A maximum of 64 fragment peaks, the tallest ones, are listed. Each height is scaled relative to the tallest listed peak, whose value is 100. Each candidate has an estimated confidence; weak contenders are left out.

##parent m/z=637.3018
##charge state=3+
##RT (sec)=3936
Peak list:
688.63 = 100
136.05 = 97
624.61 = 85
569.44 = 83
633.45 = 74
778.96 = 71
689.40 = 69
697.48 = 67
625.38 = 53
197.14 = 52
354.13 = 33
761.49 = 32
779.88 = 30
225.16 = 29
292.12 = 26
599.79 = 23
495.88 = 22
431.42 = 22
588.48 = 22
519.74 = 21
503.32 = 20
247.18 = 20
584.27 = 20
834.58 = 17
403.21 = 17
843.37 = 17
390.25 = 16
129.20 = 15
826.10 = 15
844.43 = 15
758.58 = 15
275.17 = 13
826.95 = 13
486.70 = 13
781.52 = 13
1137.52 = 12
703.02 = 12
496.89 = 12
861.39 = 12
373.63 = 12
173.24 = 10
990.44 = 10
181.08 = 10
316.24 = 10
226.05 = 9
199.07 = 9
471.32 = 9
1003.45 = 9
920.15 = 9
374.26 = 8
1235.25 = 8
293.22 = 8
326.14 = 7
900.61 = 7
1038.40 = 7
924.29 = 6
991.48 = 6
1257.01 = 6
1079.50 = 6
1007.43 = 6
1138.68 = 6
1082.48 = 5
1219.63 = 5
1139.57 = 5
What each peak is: y3 +SQR = 390.25, y4 +L = 503.32, y5++ +K = 316.24, y7 +DD = 861.39, y7++ = 431.42, y8 +E = 990.44, y8++ = 495.88, y9 +F = 1137.52, y9++ = 569.44, y10++ +Q = 633.45, y11++ +Q = 697.48, y12++ +Y = 778.96, y12+++ = 519.74, y13++ +E = 843.37, b2 +[Gln->pyro-Glu]-QL = 225.16, b3 +E = 354.13, y13-H2O++ = 834.58, a2 = 197.14, a3 = 326.14, imm(Y) = 136.05, y8 iso1 = 991.48, y9 iso1 = 1138.68
First choice: [Gln->pyro-Glu]-QLEYQQFEDDKLSQR, 0.99
Modified residues: cyclisation to pyroglutamate on the N-terminus; Mass error: -0.9 ppm; Share of listed intensity explained: 47%; Measured neutral mass: 1908.884 Da

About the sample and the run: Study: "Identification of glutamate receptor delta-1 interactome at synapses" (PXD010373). This one is from Mus musculus. Sample conditions: strain: Swiss; material: brain synaptic membrane fraction; time: postnatal day 15; extract: immunoprecipitation, on-bead tryptic digest. The proteins were cleaved with trypsin. Mass spectrometer Orbitrap Fusion Lumos, fragmentation HCD. MS2 resolution: low (0.5 m/z tolerance).